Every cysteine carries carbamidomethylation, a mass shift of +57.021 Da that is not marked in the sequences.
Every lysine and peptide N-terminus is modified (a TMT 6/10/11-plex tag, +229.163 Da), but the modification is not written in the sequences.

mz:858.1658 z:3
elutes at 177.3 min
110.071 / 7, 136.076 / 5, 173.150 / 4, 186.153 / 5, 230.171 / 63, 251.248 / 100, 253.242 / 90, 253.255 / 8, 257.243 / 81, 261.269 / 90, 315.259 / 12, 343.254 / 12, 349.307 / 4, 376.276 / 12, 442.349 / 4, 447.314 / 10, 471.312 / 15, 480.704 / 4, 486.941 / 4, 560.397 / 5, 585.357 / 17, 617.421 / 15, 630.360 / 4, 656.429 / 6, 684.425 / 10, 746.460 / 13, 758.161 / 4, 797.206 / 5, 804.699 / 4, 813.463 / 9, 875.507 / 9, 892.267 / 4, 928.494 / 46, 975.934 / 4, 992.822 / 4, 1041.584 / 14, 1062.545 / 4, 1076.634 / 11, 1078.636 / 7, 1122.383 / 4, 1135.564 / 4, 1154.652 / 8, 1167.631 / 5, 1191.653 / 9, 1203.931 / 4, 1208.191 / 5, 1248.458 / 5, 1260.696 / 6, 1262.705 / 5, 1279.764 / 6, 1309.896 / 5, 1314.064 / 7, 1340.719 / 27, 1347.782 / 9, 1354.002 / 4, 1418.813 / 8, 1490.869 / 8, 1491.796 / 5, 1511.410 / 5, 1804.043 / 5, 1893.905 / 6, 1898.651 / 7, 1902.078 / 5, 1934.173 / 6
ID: LQNVEDILADKEEGLAK
ID confidence: 0.99
Modified residues: only the fixed ones | Molecular formula: C105[13C]12H197N24[15N]3O36 | Intensity explained: 36% | Bonds covered: 16 of 16 | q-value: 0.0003 | Neutral mass: 2571.476 Da | Stretches of unproven order: none
Ions assigned: 230.171 -> cleaved tag, 315.259 -> a1, 343.254 -> b1, 376.276 -> y1, 447.314 -> y2, 471.312 -> b2, 560.397 -> y3, 585.357 -> b3, 617.421 -> y4, 656.429 -> a4, 684.425 -> b4, 746.460 -> y5, 813.463 -> b5, 875.507 -> y6, 928.494 -> b6, 1041.584 -> b7, 1154.652 -> b8, 1340.719 -> b10, 1347.782 -> y8, 1418.813 -> y9

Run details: The sample is from Mytilus galloprovincialis. Experimental condition: run type: fraction series; material: gills; mixed conditions: control, solvent control (acetone) and TDCPP 10 µg/L at 7 and 28 days; extract: high pH reversed-phase peptide fraction; fraction: fraction 5. Protease: trypsin. Instrument for these spectra: LTQ Orbitrap Elite.